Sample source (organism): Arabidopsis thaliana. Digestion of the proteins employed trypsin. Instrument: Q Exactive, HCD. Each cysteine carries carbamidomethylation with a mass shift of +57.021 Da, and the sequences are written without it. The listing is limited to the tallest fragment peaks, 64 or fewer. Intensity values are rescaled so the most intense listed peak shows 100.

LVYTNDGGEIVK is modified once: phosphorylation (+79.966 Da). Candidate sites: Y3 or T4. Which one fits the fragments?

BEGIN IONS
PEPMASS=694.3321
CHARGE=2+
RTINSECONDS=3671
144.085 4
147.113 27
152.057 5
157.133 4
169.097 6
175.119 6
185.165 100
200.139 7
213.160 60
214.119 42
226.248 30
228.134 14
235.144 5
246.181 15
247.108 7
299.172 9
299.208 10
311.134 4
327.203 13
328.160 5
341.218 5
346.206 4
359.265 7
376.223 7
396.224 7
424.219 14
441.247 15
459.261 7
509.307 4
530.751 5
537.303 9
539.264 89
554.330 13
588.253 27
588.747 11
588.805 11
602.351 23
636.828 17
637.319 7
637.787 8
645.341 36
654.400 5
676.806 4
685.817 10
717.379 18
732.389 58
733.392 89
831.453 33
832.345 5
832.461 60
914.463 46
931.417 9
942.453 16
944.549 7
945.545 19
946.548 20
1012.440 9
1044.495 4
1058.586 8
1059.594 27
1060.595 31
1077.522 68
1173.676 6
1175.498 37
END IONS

The site is T4: LVYT[Phospho]NDGGEIVK. The site that agrees with b3 at 376.223 and y9 at 1012.440 is T4 and not Y3.

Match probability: 99%
Peaks accounted for: 147.113 (y1), 185.165 (a2), 213.160 (b2), 246.181 (y2), 359.265 (y3), 376.223 (b3), 459.261 (b4-H3PO4), 539.264 (y10-H3PO4++), 588.253 (y10++), 602.351 (y6), 637.787 (y11++), 645.341 (prec-H3PO4++), 685.817 (prec-NH3++), 717.379 (y7), 914.463 (y9-H3PO4), 931.417 (b9-H3PO4), 1012.440 (y9), 1044.495 (b10-H3PO4), 1077.522 (y10-H3PO4), 1175.498 (y10)
Likely also present: AAALNIVPTSTGAAK, 2+, precursor 692.90. Ions: 214.119 (b3), 327.203 (b4), 346.206 (y4), 441.247 (b5), 554.330 (b6), 732.389 (y8), 831.453 (y9), 1058.586 (y11)